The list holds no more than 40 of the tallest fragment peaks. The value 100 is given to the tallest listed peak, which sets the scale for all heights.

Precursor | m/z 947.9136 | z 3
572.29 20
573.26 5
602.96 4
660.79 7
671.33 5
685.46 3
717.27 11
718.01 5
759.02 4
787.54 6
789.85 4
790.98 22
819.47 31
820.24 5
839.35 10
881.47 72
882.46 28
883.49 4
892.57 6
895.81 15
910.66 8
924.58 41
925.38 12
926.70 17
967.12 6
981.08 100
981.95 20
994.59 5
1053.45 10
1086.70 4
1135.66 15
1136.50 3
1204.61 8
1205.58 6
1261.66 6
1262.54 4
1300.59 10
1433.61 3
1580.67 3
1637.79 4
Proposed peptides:
* (tmt)-TK(tmt)VM(ox)QEEIFGPILPIVPVK(tmt)	99%
Mods: a TMT 6/10/11-plex tag on the N-terminus, a TMT 6/10/11-plex tag on K2, oxidation on M4 and a TMT 6/10/11-plex tag on K19
Theoretical neutral mass: 2840.7058 Da
Error: +4.6 ppm
Explained intensity: 73%
Bonds covered: 8 of 18
Protein match: Aldehyde dehydrogenase family 3 member A2 (ALDH3A2, P51648)
Order not shown by the fragments: T1-V3, M4-E7, P11-I12, P14-V16, P17-K19
Ions assigned:
- 572.29: y3
- 573.26: y3+i
- 602.96: y9²⁺
- 660.79: b7²⁺
- 717.27: b8²⁺
- 787.54: b3
- 790.98: b9²⁺
- 819.47: b10²⁺
- 881.47: y6
- 882.46: y6+i
- 924.58: b12²⁺
- 981.08: b13²⁺
- 994.59: y7
- 1135.66: b16²⁺
- 1204.61: y9
- 1205.58: y9+i
- 1261.66: y10
- 1262.54: y10+i
- 1433.61: b8
- 1580.67: b9
- 1637.79: b10

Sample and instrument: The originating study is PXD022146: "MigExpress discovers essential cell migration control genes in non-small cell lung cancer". The specimen is from Homo sapiens. Sample details: material: cultured cells (cell lysate); medium: RPMI with 10% FBS. The peptides come from proteins digested with trypsin. For these measurements the instrument was Orbitrap Fusion Lumos and fragmentation was done by CID. Fragment masses are of low resolution, good to about 0.5 m/z.